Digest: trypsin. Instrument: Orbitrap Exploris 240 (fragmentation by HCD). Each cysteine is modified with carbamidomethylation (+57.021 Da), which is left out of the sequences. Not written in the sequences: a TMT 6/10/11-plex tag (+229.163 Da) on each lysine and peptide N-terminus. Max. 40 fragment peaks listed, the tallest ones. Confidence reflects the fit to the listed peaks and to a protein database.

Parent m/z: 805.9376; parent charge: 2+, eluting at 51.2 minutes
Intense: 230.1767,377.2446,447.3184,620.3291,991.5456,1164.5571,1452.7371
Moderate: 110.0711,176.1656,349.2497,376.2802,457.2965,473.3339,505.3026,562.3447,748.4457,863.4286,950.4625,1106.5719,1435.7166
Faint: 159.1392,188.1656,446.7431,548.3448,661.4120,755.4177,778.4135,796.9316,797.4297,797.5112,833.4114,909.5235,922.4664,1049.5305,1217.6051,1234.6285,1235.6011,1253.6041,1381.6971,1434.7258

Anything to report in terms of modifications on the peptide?
No, none to report.

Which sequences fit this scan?
FQDWGSVDAK
Probability: 90%

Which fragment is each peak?
376.2802 → y1
447.3184 → y2
562.3447 → y3
661.4120 → y4
748.4457 → y5
991.5456 → y7
1106.5719 → y8
1234.6285 → y9
377.2446 → b1
505.3026 → b2
620.3291 → b3
863.4286 → b5
950.4625 → b6
1049.5305 → b7
1164.5571 → b8
1235.6011 → b9
1217.6051 → y9-NH3
349.2497 → a1
922.4664 → a6
796.9316 → precursor-H2O^2
797.4297 → precursor-NH3^2